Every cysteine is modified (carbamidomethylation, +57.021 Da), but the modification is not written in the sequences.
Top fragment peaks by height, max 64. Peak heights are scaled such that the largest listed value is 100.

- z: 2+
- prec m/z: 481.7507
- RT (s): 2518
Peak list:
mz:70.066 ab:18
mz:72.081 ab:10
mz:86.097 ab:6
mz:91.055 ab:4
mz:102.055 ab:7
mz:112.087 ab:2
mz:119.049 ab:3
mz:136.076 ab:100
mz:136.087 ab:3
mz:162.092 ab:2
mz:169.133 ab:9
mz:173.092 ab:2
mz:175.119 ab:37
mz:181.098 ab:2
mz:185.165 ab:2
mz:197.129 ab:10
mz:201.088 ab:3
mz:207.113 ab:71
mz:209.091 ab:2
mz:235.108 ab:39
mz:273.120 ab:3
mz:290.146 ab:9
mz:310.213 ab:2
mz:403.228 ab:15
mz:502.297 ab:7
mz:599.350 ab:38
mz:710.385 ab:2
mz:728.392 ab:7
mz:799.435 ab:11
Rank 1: YAEPVIDR - very high, 99%
PTMs: none
Mass error: -0.1 ppm
Cleavages seen: 7 of 7
Observed mass: 961.487 Da
What each peak is: 175.12 [y1], 290.15 [y2], 403.23 [y3], 502.30 [y4], 599.35 [y5], 728.39 [y6], 799.44 [y7], 235.11 [b2], 273.12 [y2-NH3], 710.39 [y6-H2O], 207.11 [a2], 169.13 [internal PV-CO], 173.09 [internal AE-CO], 197.13 [internal PV], 201.09 [internal AE], 310.21 [internal PVI], 70.07 [imm(P)], 72.08 [imm(V)], 86.10 [imm(L/I)], 102.06 [imm(E)], 112.09 [imm(R-NH3)], 136.08 [imm(Y)]

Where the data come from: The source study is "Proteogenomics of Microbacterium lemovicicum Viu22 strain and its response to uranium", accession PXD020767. The sample was sourced from Microbacterium sp. LEw-1055. Sample conditions: strain: Viu22. Digestion of the proteins employed trypsin. The mass spectrometer used for acquisition was Q Exactive HF.